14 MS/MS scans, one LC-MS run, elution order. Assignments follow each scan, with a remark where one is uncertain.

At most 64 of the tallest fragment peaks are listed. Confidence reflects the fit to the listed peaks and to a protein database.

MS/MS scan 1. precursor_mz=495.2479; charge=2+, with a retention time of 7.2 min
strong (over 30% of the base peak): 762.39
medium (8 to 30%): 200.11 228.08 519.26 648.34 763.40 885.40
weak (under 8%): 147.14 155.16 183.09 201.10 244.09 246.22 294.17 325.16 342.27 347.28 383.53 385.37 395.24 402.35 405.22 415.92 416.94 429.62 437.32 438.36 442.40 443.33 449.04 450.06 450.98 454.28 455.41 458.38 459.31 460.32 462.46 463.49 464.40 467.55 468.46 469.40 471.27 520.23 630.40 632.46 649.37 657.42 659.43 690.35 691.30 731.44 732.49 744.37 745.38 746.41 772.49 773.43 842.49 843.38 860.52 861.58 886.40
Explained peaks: 200.11 [a(2)]; 228.08 [b(2)]; 342.27 [b(3)]; 438.36 [y(8)^2+]; 443.33 [a(4)]; 454.28 [b(4)-17]; 519.26 [y(5)]; 520.23 [y(5) M+1]; 648.34 [y(6)]; 649.37 [y(6) M+1]; 745.38 [y(7)-17]; 746.41 [y(7)-17 M+1]; 762.39 [y(7)]; 763.40 [y(7) M+1]
Sequence: NINEGDTVK
Confidence in the match: firm
Alternative assignments: none in contention

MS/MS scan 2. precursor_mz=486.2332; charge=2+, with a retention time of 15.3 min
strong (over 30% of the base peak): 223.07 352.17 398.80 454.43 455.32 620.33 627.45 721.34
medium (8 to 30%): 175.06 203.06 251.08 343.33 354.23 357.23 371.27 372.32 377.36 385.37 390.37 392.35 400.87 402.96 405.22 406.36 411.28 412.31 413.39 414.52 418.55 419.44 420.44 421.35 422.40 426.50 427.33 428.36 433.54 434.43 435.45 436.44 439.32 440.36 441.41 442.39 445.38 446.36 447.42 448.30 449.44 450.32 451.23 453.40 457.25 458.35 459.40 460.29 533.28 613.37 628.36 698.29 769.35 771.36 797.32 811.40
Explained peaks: 175.06 [y(1)]; 223.07 [a(2)]; 251.08 [b(2)]; 352.17 [b(3)]; 405.22 [y(3)]; 533.28 [y(4)]; 620.33 [y(5)]; 698.29 [b(6)]; 721.34 [y(6)]; 797.32 [b(7)]
Sequence: SYTSQMVR
Confidence in the match: firm
Alternative assignments: none in contention

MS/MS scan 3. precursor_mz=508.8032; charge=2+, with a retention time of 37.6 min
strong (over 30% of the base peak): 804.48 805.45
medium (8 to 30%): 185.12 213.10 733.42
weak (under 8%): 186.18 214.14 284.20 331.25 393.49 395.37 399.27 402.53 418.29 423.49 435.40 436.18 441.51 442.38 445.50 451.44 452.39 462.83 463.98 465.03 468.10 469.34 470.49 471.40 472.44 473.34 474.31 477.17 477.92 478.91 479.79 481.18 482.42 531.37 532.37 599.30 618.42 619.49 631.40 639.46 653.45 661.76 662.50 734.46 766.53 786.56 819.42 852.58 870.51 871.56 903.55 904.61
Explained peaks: 185.12 [a(2)]; 213.10 [b(2)]; 284.20 [b(3)]; 399.27 [b(4)]; 418.29 [y(4)]; 452.39 [y(9)^2+]; 618.42 [y(6)]; 619.49 [y(6) M+1]; 733.42 [y(7)]; 734.46 [y(7) M+1]; 804.48 [y(8)]; 805.45 [y(8) M+1]; 870.51 [b(9)]; 871.56 [b(9) M+1]; 903.55 [y(9)]; 904.61 [y(9) M+1]
Sequence: IVADSLSAIK
Confidence in the match: firm
Alternative assignments: none in contention

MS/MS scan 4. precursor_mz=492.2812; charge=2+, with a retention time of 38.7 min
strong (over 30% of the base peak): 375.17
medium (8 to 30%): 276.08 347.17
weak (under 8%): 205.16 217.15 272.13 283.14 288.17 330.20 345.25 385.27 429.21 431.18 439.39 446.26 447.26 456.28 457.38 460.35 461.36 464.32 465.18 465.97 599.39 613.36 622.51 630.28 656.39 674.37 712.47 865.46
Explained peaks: 385.27 [y(3)]; 613.36 [y(5)]
Sequence: AAEVDIIPR
Confidence in the match: fair
Alternative assignments: none in contention

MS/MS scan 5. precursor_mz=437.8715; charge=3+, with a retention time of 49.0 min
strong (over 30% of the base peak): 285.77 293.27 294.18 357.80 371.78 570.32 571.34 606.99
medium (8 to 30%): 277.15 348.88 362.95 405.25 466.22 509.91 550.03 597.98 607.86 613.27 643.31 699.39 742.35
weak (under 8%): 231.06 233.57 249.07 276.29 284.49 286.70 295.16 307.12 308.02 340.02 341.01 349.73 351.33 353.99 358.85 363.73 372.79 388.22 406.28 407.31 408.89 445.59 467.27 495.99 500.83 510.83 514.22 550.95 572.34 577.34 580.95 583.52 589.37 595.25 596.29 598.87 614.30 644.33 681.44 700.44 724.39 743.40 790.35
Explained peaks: none
Sequence: unidentified

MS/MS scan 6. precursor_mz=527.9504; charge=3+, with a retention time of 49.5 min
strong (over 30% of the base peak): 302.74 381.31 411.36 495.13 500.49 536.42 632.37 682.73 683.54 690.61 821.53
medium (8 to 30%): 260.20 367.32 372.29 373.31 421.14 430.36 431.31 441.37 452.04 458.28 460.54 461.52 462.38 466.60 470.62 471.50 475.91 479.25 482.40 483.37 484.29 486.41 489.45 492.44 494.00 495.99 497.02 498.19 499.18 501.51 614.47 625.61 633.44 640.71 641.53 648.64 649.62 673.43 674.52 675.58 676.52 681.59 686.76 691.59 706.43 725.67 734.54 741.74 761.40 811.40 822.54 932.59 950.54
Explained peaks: 260.20 [y(2)]; 373.31 [y(3)]; 381.31 [b(7)^2+]; 411.36 [y(7)^2+]; 475.91 [y(8)^2+]; 536.42 [y(4)]; 632.37 [b(6)]; 633.44 [b(6) M+1]; 649.62 [y(5)]; 690.61 [y(12)^2+]; 706.43 [y(6)]; 761.40 [b(7)]; 821.53 [y(7)]; 822.54 [y(7) M+1]; 950.54 [y(8)]
Sequence: SDKTSLEN[Deamidated]GLYIIK
Confidence in the match: firm
Alternative assignments: none in contention

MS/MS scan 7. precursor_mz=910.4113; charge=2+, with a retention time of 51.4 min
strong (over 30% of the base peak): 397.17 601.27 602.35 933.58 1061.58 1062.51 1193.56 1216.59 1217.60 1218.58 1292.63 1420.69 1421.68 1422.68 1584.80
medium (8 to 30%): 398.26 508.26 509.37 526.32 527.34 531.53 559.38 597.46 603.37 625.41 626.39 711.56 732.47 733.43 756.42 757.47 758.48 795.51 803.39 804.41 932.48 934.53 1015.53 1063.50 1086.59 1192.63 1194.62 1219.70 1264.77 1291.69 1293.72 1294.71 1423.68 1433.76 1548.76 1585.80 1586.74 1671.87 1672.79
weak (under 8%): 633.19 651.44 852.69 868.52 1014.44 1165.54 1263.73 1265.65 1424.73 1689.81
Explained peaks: 397.17 [y(3)]; 508.26 [y(8)^2+]; 531.53 [b(9)^2+]; 601.27 [b(5)]; 602.35 [b(5) M+1]; 711.56 [b(12)^2+]; 732.47 [b(6)]; 803.39 [b(7)]; 868.52 [y(7)-18]; 932.48 [b(8)]; 1015.53 [y(8)]; 1061.58 [b(9)]; 1086.59 [y(9)]; 1217.60 [y(10)]; 1218.58 [y(10) M+1]; 1421.68 [b(12)]; 1422.68 [b(12) M+1]; 1433.76 [y(12)]; 1548.76 [y(13)]; 1584.80 [b(13)]; 1585.80 [b(13) M+1]; 1671.87 [b(14)]; 1672.79 [b(14) M+1]
Sequence: IRDTDMAEEM[Oxidation]VNYSK via the M+2 peak
Confidence in the match: good
Alternative assignments: none in contention

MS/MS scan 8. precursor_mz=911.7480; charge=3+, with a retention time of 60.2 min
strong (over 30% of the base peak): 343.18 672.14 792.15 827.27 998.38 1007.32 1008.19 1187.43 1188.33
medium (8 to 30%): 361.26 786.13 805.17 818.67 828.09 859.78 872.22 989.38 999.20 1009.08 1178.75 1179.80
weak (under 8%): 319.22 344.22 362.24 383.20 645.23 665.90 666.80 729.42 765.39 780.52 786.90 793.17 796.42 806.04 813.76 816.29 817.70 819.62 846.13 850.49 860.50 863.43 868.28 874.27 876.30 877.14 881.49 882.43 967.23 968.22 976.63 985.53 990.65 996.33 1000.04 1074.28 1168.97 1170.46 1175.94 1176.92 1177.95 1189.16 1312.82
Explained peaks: none
Sequence: unknown

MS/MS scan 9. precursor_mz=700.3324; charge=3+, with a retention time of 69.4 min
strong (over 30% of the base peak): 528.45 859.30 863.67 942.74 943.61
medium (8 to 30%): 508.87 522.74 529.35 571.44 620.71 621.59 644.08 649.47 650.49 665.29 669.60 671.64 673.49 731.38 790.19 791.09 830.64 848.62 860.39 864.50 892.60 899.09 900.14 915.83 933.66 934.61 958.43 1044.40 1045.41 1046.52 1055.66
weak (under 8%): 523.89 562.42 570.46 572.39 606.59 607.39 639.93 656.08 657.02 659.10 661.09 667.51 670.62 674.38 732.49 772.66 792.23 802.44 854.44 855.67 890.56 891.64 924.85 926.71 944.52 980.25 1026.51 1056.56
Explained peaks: 522.74 [b(10)^2+]; 528.45 [y(11)^2+]; 571.44 [b(11)^2+]; 620.71 [b(12)^2+]; 649.47 [b(13)^2+]; 731.38 [y(7)]; 732.49 [y(7) M+1]; 790.19 [y(16)^2+]; 802.44 [y(8)]; 859.30 [y(9)]; 860.39 [y(9) M+1]; 863.67 [y(17)^2+]; 899.09 [y(18)^2+]; 942.74 [y(19)^2+]; 958.43 [y(10)]; 1044.40 [b(10)]; 1045.41 [b(10) M+1]; 1055.66 [y(11)]; 1056.56 [y(11) M+1]
Sequence: SQSAFSEDGLPVGAGLEDLGK + a sodium ion in place of a proton (+21.982 Da) (site open)
Confidence in the match: good
Alternative assignments: none in contention

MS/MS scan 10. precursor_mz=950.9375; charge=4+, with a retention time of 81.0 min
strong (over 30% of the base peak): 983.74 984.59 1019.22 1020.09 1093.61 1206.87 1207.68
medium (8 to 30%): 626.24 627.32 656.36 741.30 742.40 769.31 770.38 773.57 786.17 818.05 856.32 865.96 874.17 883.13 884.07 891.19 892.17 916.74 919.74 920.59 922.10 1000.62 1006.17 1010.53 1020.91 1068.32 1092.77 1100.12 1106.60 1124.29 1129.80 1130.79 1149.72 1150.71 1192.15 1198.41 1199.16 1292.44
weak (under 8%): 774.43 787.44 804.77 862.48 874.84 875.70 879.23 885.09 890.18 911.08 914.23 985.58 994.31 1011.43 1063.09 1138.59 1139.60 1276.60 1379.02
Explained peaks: none
Sequence: unidentified

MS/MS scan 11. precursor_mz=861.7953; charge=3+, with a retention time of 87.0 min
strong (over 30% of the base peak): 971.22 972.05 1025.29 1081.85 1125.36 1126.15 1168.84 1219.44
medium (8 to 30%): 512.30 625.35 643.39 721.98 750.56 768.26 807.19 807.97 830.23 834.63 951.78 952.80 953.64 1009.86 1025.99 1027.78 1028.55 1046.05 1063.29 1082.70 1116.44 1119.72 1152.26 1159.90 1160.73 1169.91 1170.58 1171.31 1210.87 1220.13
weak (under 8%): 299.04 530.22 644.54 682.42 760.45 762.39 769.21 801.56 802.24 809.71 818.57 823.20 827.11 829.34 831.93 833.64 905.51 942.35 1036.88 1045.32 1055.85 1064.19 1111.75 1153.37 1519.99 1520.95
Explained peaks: 512.30 [b(5)-18]; 530.22 [b(5)]; 625.35 [b(6)-18]; 643.39 [b(6)]; 644.54 [b(6) M+1]; 682.42 [y(6)]; 750.56 [b(20)^3+]; 829.34 [y(7)]; 834.63 [b(15)^2+]; 951.78 [b(17)^2+]; 953.64 [b(9)]; 971.22 [y(17)^2+]; 1025.29 [b(18)^2+]; 1027.78 [y(18)^2+]; 1063.29 [y(19)^2+]; 1081.85 [b(19)^2+ or b(10)]; 1116.44 [b(20)-18^2+]; 1119.72 [y(20)^2+]; 1125.36 [b(20)^2+]; 1159.90 [b(21)-18^2+]; 1168.84 [b(21)^2+]; 1170.58 [y(21)^2+]; 1219.44 [b(22)^2+]
Sequence: MITLAIPVNKPGRFESFFLSSTQ
Confidence in the match: firm
Alternative assignments: none in contention

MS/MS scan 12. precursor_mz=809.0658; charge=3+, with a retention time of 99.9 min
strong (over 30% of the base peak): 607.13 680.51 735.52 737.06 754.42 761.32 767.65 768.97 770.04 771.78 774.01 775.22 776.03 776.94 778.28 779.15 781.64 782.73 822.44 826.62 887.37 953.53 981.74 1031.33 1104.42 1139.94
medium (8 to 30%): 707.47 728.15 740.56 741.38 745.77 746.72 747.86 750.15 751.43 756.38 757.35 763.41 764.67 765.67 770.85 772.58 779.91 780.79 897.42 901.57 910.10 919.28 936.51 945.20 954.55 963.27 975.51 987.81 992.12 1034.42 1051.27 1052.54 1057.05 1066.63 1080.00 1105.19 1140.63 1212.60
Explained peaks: 607.13 [b(12)^2+]; 680.51 [b(13)^2+]; 707.47 [y(6)]; 737.06 [b(14)^2+]; 756.38 [b(8)-18]; 757.35 [b(8)-17]; 770.04 [y(13)^2+]; 822.44 [y(7)]; 826.62 [y(14)^2+]; 887.37 [b(9)]; 919.28 [y(16)^2+]; 953.53 [y(8)]; 954.55 [y(8) M+1]; 975.51 [y(17)^2+]; 981.74 [b(18)^2+]; 1066.63 [y(9)]; 1104.42 [b(20)^2+]; 1139.94 [b(21)^2+]; 1212.60 [b(12)]
Sequence: AMSGELNALPDIFLMDDQVFAK
Confidence in the match: good
Alternative assignments: none in contention

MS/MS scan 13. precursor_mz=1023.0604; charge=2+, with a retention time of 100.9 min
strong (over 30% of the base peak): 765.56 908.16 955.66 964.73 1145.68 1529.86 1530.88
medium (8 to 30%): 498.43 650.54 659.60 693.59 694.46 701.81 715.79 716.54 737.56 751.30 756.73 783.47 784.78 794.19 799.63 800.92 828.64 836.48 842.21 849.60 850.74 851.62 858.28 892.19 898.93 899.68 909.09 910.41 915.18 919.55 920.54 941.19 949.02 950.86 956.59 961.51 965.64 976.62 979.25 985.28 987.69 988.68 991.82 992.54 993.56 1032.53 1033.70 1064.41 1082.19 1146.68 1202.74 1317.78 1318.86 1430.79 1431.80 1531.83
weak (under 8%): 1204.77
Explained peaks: 751.30 [b(8)]; 765.56 [b(16)^2+]; 908.16 [b(19)^2+]; 955.66 [b(20)-18^2+]; 961.51 [b(10)]; 964.73 [b(20)^2+]; 1032.53 [b(11)]; 1033.70 [b(11) M+1]; 1145.68 [b(12)]; 1146.68 [b(12) M+1]; 1202.74 [b(13)]; 1317.78 [b(14)]; 1318.86 [b(14) M+1]; 1430.79 [b(15)]; 1431.80 [b(15) M+1]; 1529.86 [b(16)]; 1530.88 [b(16) M+1]
Sequence: LGASHPMGPLALGDLVGLDIV
Confidence in the match: firm
Alternative assignments: none in contention

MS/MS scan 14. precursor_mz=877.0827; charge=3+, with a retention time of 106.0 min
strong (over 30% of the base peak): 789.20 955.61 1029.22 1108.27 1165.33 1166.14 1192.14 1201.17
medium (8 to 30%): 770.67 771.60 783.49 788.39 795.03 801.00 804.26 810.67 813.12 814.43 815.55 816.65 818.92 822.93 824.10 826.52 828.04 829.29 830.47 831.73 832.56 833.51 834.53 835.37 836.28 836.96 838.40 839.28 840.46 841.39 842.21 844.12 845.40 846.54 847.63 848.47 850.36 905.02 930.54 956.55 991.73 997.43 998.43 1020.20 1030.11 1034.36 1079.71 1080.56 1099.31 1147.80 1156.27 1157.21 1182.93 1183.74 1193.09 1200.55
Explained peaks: 789.20 [b(14)^2+]; 840.46 [y(13)^2+]; 905.02 [y(14)^2+]; 955.61 [y(15)^2+]; 1029.22 [y(16)^2+]; 1079.71 [y(17)^2+]; 1108.27 [y(18)^2+]; 1165.33 [y(19)^2+]; 1200.55 [y(20)^2+]
Sequence: DLANGTFTEQEIQEFVDHFIM[Oxidation]K via the M+1 peak
Confidence in the match: fair
Alternative assignments: DLAN[Deamidated]GTFTEQEIQEFVDHFIM[Oxidation]K [speculative]
The 1 Da shift has two readings: isotope or deamidation.

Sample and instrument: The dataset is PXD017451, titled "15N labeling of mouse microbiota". Stool protein extracted with SDS/urea buffer; day 0 light sample spiked 1:1 into each 15N-labelled sample; in-solution trypsin digestion; LC-MS/MS on LTQ Orbitrap Elite. enzyme=trypsin. Instrument: LTQ Orbitrap Elite; fragmentation: CID. Fragment masses are of low resolution, good to about 0.5 m/z.